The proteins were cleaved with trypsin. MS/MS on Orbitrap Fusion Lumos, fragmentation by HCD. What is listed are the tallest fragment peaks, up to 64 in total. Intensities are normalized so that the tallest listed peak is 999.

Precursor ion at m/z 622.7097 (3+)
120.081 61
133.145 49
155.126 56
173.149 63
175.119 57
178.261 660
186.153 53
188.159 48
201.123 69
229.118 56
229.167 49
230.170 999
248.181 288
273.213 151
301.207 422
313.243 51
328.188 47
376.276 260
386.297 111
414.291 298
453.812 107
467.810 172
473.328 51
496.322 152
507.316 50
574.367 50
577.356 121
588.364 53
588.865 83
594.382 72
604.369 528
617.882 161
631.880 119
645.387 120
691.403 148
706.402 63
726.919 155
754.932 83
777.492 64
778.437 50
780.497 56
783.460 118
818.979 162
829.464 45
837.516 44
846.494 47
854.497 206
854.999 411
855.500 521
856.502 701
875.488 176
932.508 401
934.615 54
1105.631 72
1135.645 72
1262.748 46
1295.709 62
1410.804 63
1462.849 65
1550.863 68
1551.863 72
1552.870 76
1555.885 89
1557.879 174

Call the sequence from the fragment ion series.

The precursor has m/z 622.7097 and charge 3+, which gives a neutral mass of 1865.107 Da.

y series, read from the C-terminus, beginning at water plus a proton (19.018):
y1 376.276: +357.258 = K(+229.16)
y2 507.316: +131.040 = M
y3 604.369: +97.053 = P
y4 691.403: +87.034 = S
y5 778.437: +87.034 = S
y6 875.488: +97.051 = P
y7 932.508: +57.020 = G
Spacing between the final y ion and MH+: 933.61 = a stretch that the mass alone does not identify

Start at 1.007 (a proton) and follow the b series from the N-terminus:
b1 301.207: +300.200 = A with the terminal +229.16
b2 414.291: +113.084 = L/I
b3 577.356: +163.065 = Y
b4 934.615: +357.259 = K(+229.16)
b 1262.748: +328.133 = a stretch that the mass alone does not identify
Last b -> MH+ - H2O (whole peptide): 585.36 = a stretch that the mass alone does not identify

The spectrum matches [TMT6plex]-AIYK[TMT6plex]GPSSPMK[TMT6plex], whose calculated mass is 1865.105 Da. Telling L from I takes more than these masses.

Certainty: secure, 99%
Fragment assignments: 230.170: cleaved tag, 273.213: a1, 301.207: b1, 376.276: y1, 386.297: a2, 414.291: b2, 467.810: b4(2+), 496.322: b5(2+), 507.316: y2, 577.356: b3, 588.364: b7(2+), 604.369: y3, 631.880: b8(2+), 645.387: y8(2+), 691.403: y4, 726.919: y9(2+), 778.437: y5, 783.460: y10(2+), 875.488: y6, 932.508: y7, 934.615: b4, 1262.748: b8